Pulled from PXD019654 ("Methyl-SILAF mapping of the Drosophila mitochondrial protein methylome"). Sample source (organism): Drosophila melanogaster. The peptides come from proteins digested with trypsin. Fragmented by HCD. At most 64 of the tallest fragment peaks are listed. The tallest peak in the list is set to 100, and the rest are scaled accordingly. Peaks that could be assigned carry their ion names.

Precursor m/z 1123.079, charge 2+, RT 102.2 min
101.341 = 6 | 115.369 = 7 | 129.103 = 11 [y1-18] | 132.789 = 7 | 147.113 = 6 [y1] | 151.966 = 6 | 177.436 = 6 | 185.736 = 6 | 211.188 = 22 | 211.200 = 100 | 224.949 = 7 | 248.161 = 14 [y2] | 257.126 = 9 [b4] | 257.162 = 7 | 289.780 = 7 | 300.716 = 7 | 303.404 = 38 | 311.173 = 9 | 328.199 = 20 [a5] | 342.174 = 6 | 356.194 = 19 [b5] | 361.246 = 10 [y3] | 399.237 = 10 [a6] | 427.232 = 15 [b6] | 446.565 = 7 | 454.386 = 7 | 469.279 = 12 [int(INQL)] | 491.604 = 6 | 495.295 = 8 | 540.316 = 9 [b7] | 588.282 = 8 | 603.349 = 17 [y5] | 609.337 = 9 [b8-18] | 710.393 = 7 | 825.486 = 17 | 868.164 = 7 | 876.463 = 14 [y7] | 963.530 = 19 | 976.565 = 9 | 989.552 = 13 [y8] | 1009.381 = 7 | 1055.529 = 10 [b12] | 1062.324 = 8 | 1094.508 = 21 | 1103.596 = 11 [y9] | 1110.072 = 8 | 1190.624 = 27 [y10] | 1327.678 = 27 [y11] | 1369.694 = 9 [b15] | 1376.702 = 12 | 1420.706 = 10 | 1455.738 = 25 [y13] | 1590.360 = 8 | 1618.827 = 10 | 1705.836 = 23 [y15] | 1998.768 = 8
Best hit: AAGGVALSYGAHSNLC(cam)INQLTK (0.99)
PTMs: carbamidomethylation on C16
Molecular formula: C96H157N29O31S
Monoisotopic mass: 2244.1321 Da
Protein: Isovaleryl-CoA dehydrogenase, mitochondrial (Ivd, Q9VSL9)
Location: 115-136
Measured neutral mass: 2244.143 Da
Order taken from the database: A1-G4, S8-Y9, G10-A11, C16-I17, N18-Q19